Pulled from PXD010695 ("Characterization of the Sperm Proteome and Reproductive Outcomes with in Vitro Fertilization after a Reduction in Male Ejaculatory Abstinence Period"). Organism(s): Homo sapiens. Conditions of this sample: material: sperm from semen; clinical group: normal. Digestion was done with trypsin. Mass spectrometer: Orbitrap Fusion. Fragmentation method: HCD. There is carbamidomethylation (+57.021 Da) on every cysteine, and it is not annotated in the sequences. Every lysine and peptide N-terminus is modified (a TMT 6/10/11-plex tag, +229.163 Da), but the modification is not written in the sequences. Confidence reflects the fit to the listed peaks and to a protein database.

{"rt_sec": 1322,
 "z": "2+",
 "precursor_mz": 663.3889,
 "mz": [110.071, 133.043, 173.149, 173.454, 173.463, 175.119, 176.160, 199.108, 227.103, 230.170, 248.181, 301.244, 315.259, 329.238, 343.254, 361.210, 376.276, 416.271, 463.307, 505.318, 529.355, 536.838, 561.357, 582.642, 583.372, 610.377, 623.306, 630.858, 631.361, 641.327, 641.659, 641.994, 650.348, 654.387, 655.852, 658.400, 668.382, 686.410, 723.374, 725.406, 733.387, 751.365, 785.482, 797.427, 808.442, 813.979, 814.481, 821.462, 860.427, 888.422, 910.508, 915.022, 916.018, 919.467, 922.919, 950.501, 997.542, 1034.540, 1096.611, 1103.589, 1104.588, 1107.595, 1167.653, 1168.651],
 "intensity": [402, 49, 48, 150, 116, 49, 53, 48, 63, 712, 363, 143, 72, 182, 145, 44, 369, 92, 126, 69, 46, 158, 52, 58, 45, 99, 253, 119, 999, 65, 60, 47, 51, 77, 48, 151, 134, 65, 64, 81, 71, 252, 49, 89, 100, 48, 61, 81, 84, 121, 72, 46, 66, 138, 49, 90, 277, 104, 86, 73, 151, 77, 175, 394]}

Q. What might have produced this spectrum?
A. VSLEYEK
ID confidence: near certain, 99%

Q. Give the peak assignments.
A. 230.170 -> whole tag, 376.276 -> y(1), 997.542 -> y(6), 329.238 -> b(1), 658.400 -> b(4), 301.244 -> a(1), 668.382 -> y(3), 416.271 -> b(2), 950.501 -> b(6), 797.427 -> y(4), 821.462 -> b(5), 654.387 -> parent-H2O(2+), 910.508 -> y(5), 505.318 -> y(2), 529.355 -> b(3)

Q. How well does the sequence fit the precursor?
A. That is an error of -0.9 ppm, since the calculated m/z is 663.3895.